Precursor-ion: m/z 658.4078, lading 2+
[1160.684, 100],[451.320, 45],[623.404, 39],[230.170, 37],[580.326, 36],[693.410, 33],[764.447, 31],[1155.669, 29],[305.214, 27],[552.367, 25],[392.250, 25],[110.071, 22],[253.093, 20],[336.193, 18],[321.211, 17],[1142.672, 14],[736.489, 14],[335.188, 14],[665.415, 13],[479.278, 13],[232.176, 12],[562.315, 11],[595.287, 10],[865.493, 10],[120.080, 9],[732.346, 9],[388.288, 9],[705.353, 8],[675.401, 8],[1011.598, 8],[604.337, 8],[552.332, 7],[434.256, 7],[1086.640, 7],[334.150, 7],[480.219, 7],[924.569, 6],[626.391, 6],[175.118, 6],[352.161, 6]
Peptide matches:
- [TMTpro]-SSTIATK[TMTpro] [near certain]
Mods: a TMTpro tag on the N-terminus and a TMTpro tag on K7; Chemical formula: C45[13C]14H104N10[15N]4O18; Monoisotopic mass: 1314.8004 Da; Mass error: +0.5 ppm; Intensity explained: 47%; Cleavages seen: 6 of 6; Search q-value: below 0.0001; Stretches of unproven order: none
Annotation: 451.32 = y1, 623.40 = y3, 580.33 = b3, 693.41 = b4, 764.45 = b5, 305.21 = cleaved tag, 552.37 = y2, 392.25 = b1, 736.49 = y4, 665.42 = a4, 479.28 = b2, 562.32 = b3-H2O, 865.49 = b6, 675.40 = b4-H2O, 552.33 = a3, 924.57 = y6

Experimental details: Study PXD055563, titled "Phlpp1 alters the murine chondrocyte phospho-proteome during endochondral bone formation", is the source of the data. This sample is of Mus musculus origin. The study asks whether the phosphatases Phlpp1 and Phlpp2 regulate endochondral ossification and how their loss changes chondrocyte signaling. Chondrocytes from wild type, Phlpp1-/-, Phlpp2-/- and Phlpp1/2 double knockout mice were profiled by TMTpro-multiplexed total and phospho-proteomics, alongside transcriptomics. Recorded for this sample: material: chondrocytes; extract: total protein (unenriched); fraction: 09. Cleaved with trypsin. Instrument: Orbitrap Fusion Lumos.